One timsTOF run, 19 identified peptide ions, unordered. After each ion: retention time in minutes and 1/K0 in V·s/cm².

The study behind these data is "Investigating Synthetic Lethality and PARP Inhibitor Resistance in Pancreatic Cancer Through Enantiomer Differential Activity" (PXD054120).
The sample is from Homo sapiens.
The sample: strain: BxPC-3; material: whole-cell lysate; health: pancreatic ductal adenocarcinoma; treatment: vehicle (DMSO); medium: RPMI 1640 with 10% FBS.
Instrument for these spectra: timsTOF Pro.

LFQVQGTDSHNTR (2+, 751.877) RT 19.2 min; 1/K0 = 1.022
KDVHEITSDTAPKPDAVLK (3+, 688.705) RT 23.0 min; 1/K0 = 0.972
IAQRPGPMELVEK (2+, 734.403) RT 25.6 min; 1/K0 = 1.016
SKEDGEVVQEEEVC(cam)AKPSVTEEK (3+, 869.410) RT 22.4 min; 1/K0 = 0.952
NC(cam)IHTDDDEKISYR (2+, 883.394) RT 18.0 min; 1/K0 = 1.077
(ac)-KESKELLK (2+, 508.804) RT 28.3 min; 1/K0 = 0.876
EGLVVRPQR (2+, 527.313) RT 16.7 min; 1/K0 = 0.855
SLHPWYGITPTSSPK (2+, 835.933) RT 31.0 min; 1/K0 = 1.087
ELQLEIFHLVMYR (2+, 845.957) RT 52.4 min; 1/K0 = 1.101
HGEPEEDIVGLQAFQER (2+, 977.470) RT 36.6 min; 1/K0 = 1.134
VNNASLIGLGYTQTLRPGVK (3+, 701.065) RT 36.7 min; 1/K0 = 1.007
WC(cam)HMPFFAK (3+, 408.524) RT 33.9 min; 1/K0 = 0.784
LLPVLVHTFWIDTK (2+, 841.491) RT 49.8 min; 1/K0 = 1.142
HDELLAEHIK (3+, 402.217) RT 19.6 min; 1/K0 = 0.746
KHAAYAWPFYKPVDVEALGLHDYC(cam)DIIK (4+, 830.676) RT 45.8 min; 1/K0 = 1.101
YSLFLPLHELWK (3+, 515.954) RT 50.7 min; 1/K0 = 0.845
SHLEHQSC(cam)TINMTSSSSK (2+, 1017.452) RT 15.1 min; 1/K0 = 1.141
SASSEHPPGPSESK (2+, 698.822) RT 11.0 min; 1/K0 = 0.962
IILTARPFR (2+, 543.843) RT 27.7 min; 1/K0 = 0.900